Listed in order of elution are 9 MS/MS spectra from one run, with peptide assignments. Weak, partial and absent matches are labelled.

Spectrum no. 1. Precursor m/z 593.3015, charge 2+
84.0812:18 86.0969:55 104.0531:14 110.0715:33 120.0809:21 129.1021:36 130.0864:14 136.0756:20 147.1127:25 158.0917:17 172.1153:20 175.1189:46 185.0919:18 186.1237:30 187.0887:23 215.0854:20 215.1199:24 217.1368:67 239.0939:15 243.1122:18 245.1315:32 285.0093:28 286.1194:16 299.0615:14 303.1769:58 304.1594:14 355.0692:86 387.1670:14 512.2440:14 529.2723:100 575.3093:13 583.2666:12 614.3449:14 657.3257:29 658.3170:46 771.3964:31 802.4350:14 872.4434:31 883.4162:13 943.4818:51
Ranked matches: unknown
Measured neutral mass: 1184.588 Da

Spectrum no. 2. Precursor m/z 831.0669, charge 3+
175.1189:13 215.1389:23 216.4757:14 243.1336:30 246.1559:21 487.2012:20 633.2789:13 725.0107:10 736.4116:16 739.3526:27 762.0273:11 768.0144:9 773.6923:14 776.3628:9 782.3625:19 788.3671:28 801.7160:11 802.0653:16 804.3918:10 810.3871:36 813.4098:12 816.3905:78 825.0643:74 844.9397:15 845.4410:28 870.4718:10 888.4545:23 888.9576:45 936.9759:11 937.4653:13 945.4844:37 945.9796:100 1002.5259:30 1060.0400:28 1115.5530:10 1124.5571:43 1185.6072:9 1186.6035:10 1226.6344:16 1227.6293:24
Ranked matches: {"RIQEITEQLDITTSEYEKEK and a calcium ion in place of two protons (+37.947 Da), position not fixed by the fragments": "less likely, 35%"}
Measured neutral mass: 2490.179 Da
Matched peaks:
ion	m/z
y10 2+	633.2789
b7	870.4718
b10	1226.6344
precursor-H2O 3+	825.0643
b10 isotope	1227.6293

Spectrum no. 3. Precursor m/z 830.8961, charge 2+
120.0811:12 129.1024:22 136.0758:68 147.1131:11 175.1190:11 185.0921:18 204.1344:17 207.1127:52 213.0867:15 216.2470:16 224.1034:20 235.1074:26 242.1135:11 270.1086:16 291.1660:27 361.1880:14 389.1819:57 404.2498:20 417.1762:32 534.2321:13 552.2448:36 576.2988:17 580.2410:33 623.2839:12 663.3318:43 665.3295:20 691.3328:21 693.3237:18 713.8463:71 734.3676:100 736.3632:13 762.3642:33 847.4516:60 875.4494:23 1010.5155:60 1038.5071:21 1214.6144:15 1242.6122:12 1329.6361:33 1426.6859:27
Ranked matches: {"YAPS(fo)GFYIASGDISGK": "more likely than not, 75%", "YAPSGFYIAS(fo)GDISGK": "less likely, 5%"}
Measured neutral mass: 1659.778 Da
Matched peaks (top candidate):
ion	m/z
y1	147.1131
y2	204.1344
y3	291.1660
y4	404.2498
y6	576.2988
y7	663.3318
y8	734.3676
y9	847.4516
y10	1010.5155
y12	1214.6144
y13	1329.6361
y14	1426.6859
y14 2+	713.8463
b2	235.1074
y1-H2O	129.1024
a2	207.1127
PS(fo)-CO internal	185.0921
PS(fo) internal	213.0867
PS(fo)G internal	270.1086
PS(fo)GF internal	417.1762
PS(fo)GFY internal	580.2410
PS(fo)GFYI internal	693.3237
imm. F	120.0811
imm. Y	136.0758

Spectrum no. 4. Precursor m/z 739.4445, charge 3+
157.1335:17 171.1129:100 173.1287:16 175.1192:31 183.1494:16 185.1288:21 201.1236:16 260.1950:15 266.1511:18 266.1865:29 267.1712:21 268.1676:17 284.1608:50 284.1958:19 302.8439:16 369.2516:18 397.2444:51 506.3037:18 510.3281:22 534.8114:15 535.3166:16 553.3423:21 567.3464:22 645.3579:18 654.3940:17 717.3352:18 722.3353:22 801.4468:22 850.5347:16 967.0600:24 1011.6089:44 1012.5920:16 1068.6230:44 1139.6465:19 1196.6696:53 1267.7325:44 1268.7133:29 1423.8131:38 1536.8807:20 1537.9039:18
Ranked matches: {"(ac)-LKPSVIIGVAGAGPLFTHGVIK": "more likely than not, 75%", "LK(ac)PSVIIGVAGAGPLFTHGVIK": "less likely, 15%"}
Organism: Mus musculus
Measured neutral mass: 2215.312 Da
Matched peaks (top candidate):
ion	m/z
y2	260.1950
y5	553.3423
y6	654.3940
y7	801.4468
y9 2+	506.3037
y10	1068.6230
y10 2+	534.8114
y11	1139.6465
y12	1196.6696
y15	1423.8131
y16	1536.8807
y20 2+	967.0600
b2	284.1958
b5	567.3464
b8	850.5347
b2-H2O	266.1865
b2-NH3	267.1712
IG internal	171.1129
PSV internal	284.1608
PSVI internal	397.2444
PSVII internal	510.3281
y10 2+ isotope	535.3166

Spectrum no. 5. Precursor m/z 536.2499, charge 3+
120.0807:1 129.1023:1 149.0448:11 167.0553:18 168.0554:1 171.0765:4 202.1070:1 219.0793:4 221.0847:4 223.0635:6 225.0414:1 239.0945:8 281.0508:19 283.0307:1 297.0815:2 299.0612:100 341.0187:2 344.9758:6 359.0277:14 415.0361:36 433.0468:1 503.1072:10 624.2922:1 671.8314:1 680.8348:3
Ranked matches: {"DMLEASILDTYLGK plus a calcium ion in place of two protons (+37.947 Da), site not determined": "about even, 40%"}
Measured neutral mass: 1605.728 Da
Matched peaks:
ion	m/z
y11 2+	624.2922
y12 2+	680.8348
y1-H2O	129.1023
y12-H2O 2+	671.8314
a2	219.0793

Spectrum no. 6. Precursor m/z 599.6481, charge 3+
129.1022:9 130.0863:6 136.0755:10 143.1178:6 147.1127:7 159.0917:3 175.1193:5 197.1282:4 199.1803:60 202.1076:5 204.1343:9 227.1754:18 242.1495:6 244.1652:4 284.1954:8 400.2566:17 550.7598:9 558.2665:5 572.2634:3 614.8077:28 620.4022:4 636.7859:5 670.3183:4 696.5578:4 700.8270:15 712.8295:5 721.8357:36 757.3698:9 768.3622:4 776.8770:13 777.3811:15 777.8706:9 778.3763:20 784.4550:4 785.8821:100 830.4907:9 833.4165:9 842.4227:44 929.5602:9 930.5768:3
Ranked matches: none found
Measured neutral mass: 1795.922 Da

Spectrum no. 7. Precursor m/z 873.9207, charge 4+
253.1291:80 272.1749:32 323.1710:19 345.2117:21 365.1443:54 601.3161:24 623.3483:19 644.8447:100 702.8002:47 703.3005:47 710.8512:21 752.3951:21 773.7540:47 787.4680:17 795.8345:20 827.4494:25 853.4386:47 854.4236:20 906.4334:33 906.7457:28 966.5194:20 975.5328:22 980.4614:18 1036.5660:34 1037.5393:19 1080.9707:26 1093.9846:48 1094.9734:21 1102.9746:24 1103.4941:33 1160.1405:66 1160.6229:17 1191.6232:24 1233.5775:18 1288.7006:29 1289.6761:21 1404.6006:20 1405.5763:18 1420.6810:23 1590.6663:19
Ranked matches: {"SNYVSLLPDVYDWPESSLTPPQITEEKLPH + a potassium ion in place of a proton (+37.956 Da) (site open)": "about even, 40%"}
Measured neutral mass: 3491.654 Da
Matched peaks:
ion	m/z
y2	253.1291
y5	623.3483
y6	752.3951
y7	853.4386
y8	966.5194
y10	1191.6232
y11 2+	644.8447
b3	365.1443
b12	1404.6006
b13	1590.6663
PPQ internal	323.1710

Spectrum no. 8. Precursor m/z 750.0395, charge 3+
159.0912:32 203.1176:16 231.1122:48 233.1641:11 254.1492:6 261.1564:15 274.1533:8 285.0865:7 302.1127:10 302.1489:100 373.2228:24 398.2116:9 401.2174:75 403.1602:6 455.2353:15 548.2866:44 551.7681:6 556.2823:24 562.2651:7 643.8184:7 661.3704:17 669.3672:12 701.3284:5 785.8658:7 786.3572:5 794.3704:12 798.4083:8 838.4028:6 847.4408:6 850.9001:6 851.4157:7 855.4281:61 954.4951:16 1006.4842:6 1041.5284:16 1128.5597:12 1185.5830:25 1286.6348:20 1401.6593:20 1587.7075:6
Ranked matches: {"(+26)-FGAVFLWDTGSSVGEITGHNK": "highly likely, 90%"}
Organism: Mus musculus
Measured neutral mass: 2247.097 Da
Matched peaks:
ion	m/z
y2	261.1564
y3	398.2116
y4	455.2353
y5	556.2823
y6	669.3672
y7	798.4083
y8	855.4281
y9	954.4951
y10	1041.5284
y11	1128.5597
y12	1185.5830
y13	1286.6348
y13 2+	643.8184
y14	1401.6593
y14 2+	701.3284
y15 2+	794.3704
b2	231.1122
b3	302.1489
b4	401.2174
b5	548.2866
b6	661.3704
b7	847.4408
y8-NH3	838.4028
y15-NH3 2+	785.8658
a2	203.1176
a3	274.1533
a4	373.2228
WD internal	302.1127
WDT internal	403.1602
FLWD internal	562.2651
imm. W	159.0912

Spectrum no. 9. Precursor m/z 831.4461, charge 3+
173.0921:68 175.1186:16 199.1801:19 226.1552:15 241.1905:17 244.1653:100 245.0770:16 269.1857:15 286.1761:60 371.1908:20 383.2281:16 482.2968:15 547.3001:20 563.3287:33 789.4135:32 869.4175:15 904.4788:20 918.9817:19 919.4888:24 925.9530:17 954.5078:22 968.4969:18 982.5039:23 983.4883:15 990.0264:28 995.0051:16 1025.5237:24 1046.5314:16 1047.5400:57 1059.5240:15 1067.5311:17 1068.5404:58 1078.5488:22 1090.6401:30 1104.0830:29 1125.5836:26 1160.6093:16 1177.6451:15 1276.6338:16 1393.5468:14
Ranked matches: {"TALLDAAGVASLLTTAEAVVTEIPK and a potassium ion in place of a proton (+37.956 Da), position not fixed by the fragments": "about even, 40%"}
Measured neutral mass: 2491.316 Da
Matched peaks:
ion	m/z
y2	244.1653
y18 2+	918.9817
y19 2+	954.5078
y20 2+	990.0264
y21 2+	1047.5400
y22 2+	1104.0830
b2	173.0921
b3	286.1761
y2-H2O	226.1552
LDAA internal	371.1908
y18 2+ isotope	919.4888

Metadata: Source species: Mus musculus. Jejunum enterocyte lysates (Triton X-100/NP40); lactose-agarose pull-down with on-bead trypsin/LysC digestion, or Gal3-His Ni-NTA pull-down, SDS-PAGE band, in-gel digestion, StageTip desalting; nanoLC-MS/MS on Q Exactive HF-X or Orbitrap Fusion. Sample conditions: strain: C57BL/6; material: jejunum enterocytes. Proteins were subjected to digestion with trypsin. The method of fragmentation was HCD.